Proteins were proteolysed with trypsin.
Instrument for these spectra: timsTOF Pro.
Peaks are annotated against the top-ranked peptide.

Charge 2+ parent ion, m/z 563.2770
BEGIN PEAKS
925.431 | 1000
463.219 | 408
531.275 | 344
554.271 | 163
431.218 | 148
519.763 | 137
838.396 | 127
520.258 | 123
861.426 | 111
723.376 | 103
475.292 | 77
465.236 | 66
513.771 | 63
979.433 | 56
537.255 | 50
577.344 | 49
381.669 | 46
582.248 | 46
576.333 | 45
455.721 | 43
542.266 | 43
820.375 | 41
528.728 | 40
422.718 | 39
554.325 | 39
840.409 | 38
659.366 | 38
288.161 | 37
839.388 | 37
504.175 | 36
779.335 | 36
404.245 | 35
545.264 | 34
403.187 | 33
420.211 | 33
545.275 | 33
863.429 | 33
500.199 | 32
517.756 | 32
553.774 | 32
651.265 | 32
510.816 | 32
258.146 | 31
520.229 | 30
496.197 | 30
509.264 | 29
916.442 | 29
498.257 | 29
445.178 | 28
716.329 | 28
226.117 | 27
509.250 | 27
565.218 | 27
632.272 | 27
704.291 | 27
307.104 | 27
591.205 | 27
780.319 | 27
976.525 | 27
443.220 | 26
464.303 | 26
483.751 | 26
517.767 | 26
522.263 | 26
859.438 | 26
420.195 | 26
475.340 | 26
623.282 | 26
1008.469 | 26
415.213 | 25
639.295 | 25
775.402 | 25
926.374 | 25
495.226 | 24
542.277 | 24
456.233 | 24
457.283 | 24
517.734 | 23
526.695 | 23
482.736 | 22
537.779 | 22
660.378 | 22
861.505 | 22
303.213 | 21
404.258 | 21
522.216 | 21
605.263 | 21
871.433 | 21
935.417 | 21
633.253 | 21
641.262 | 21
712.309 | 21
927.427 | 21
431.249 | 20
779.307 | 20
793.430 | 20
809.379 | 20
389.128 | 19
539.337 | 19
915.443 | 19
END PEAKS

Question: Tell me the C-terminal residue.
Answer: K, that is, lysine.

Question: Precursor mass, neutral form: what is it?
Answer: 1124.539 Da; that is (m/z − 1.00728) times 2.

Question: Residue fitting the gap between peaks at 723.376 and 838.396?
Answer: The separation is 115.020, consistent with aspartate (D) at residue mass 115.027.

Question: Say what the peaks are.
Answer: y3 = 404.245; y4 = 475.292; y5 = 576.333; y6 = 723.376; y7 = 838.396; y8 = 925.431; y8^2+ = 463.219; y9^2+ = 519.763; b3 = 288.161; b4 = 403.187; b6 = 651.265; b9 = 979.433; y2-H2O = 258.146; y4-H2O = 457.283; y7-H2O = 820.375; y8-CH4SO^2+ = 431.218; b6-H2O = 633.253; b7-H2O = 704.291; b9-CH4SO = 915.443; precursor-CH4SO^2+ = 531.275; precursor-H2O^2+ = 554.271

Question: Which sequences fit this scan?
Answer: SLSDM(ox)TAKEK, 0.99

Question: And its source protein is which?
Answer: ATP synthase peripheral stalk subunit OSCP, mitochondrial (ATP5PO, P13621), residues 91 to 100 (not unique: other genes encoding it, 1).

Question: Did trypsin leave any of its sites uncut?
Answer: 1; cleavage was missed after K8.